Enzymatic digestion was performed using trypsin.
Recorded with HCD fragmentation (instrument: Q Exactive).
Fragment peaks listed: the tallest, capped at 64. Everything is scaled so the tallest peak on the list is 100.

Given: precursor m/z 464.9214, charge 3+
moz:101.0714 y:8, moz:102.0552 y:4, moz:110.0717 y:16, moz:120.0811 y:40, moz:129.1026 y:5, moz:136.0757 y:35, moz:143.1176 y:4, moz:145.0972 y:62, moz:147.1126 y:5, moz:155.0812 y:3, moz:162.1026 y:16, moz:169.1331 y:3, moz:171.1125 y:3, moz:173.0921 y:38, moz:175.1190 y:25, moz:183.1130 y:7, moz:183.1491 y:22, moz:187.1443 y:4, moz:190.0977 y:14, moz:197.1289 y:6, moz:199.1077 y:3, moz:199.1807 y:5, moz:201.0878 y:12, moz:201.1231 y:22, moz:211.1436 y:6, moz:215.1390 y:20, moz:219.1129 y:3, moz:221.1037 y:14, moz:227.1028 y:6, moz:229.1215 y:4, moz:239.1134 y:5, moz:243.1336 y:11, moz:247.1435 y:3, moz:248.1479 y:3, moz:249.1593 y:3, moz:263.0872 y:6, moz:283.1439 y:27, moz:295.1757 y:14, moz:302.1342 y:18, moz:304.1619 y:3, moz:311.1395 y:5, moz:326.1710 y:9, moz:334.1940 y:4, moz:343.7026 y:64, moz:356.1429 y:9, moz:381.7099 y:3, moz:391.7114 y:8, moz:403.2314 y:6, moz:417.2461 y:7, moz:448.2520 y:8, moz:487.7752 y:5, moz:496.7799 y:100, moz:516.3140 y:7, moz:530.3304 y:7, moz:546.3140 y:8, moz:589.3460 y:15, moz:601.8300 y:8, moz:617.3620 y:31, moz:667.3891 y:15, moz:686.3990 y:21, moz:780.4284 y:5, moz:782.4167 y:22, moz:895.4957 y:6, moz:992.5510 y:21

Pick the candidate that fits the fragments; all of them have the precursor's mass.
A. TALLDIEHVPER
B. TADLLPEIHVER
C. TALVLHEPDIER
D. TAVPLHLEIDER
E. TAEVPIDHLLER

It is E, TAEVPIDHLLER.

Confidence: 99%
Marked peaks: y8^2 496.78 | a2 145.10 | b2 173.09 | y1 175.12 | internal-PI-CO 183.15 | y6 782.42 | y8 992.55 | internal-LE-CO 215.14 | b3 302.13 | imm. H 110.07 | y5 667.39 | internal-AE 201.09 | internal-LE 243.13 | internal-EVP 326.17 | y6^2 391.71 | y9^2 546.31 | y7^2 448.25 | y10-H2O^2 601.83 | y4 530.33 | y3 417.25 | internal-PI 211.14 | internal-VP 197.13 | y7 895.50 | y8-H2O^2 487.78 | y5^2 334.19 | imm. E 102.06 | y2 304.16 | internal-VP-CO 169.13 | b2-H2O 155.08